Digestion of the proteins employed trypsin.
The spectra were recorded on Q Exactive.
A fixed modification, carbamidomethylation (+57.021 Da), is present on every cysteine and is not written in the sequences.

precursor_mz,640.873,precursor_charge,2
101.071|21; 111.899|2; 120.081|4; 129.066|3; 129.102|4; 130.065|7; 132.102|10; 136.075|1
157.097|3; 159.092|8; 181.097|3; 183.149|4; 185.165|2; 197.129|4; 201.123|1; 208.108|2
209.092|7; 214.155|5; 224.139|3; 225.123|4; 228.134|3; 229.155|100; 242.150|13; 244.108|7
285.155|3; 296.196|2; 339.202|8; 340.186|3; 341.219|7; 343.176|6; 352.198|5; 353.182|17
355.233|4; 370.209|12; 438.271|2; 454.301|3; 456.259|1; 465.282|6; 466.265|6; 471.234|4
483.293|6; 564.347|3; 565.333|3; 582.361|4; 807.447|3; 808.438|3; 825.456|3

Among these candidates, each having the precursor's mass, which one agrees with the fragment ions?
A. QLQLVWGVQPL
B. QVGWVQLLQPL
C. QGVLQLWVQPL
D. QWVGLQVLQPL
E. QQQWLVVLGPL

The answer is A, QLQLVWGVQPL.

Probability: 99%
Peak annotations: 101.071 (a1) | 129.102 (internal GV-28) | 132.102 (y1) | 157.097 (internal GV) | 159.092 (W immonium) | 214.155 (a2) | 224.139 (b2-18) | 225.123 (b2-17) | 228.134 (internal VQ) | 229.155 (y2) | 242.150 (b2) | 244.108 (internal WG) | 285.155 (internal GVQ) | 339.202 (y3-18) | 340.186 (y3-17) | 341.219 (internal QLV) | 343.176 (internal VWG) | 352.198 (b3-18) | 353.182 (b3-17) | 355.233 (internal LQL) | 370.209 (b3) | 438.271 (y4-18) | 454.301 (internal LQLV) | 456.259 (internal LVWG) | 465.282 (b4-18) | 466.265 (b4-17) | 471.234 (internal WGVQ) | 483.293 (b4) | 564.347 (b5-18) | 565.333 (b5-17) | 582.361 (b5) | 807.447 (b7-18) | 808.438 (b7-17) | 825.456 (b7)